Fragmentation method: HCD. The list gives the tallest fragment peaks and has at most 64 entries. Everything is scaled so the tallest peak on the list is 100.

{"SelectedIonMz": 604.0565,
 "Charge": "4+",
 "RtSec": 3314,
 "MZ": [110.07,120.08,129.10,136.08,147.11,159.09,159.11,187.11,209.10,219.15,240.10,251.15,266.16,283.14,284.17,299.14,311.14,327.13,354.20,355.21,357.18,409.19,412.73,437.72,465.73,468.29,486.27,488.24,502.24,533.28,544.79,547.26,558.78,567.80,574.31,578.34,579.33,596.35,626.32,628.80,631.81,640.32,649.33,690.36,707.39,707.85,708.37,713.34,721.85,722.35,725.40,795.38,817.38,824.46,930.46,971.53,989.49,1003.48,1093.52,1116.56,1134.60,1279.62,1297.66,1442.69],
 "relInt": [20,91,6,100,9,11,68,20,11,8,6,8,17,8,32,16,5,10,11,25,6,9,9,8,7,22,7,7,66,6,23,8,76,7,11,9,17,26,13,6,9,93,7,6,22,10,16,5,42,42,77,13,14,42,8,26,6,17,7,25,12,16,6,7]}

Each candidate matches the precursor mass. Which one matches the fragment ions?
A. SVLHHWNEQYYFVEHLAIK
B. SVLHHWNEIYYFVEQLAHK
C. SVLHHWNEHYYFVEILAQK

Candidate B: SVLHHWNEIYYFVEQLAHK.

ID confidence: secure, 99%
Peak identities:
- 110.07: immonium H
- 120.08: immonium F
- 129.10: y_1-H2O
- 136.08: immonium Y
- 147.11: y_1
- 159.09: immonium W
- 159.11: a_2
- 187.11: b_2
- 209.10: int(AH)
- 251.15: int(LH)
- 266.16: y_2-H2O
- 283.14: int(YF-CO)
- 284.17: y_2
- 299.14: int(YY-CO)
- 311.14: int(YF)
- 327.13: int(YY)
- 354.20: y_6-H2O^2
- 355.21: y_3
- 357.18: int(NEI)
- 412.73: y_7^2
- 437.72: b_7^2
- 468.29: y_4
- 486.27: y_8^2
- 502.24: b_8^2
- 558.78: b_9^2
- 567.80: y_9^2
- 574.31: b_5
- 596.35: y_5
- 631.81: b_10-NH3^2
- 640.32: b_10^2
- 649.33: y_10^2
- 707.39: y_6-H2O
- 708.37: y_6-NH3
- 713.34: b_11-NH3^2
- 721.85: b_11^2
- 722.35: b_11^2 13C
- 725.40: y_6
- 795.38: b_12^2
- 824.46: y_7
- 971.53: y_8
- 1003.48: b_8
- 1116.56: b_9
- 1134.60: y_9
- 1279.62: b_10
- 1297.66: y_10
- 1442.69: b_11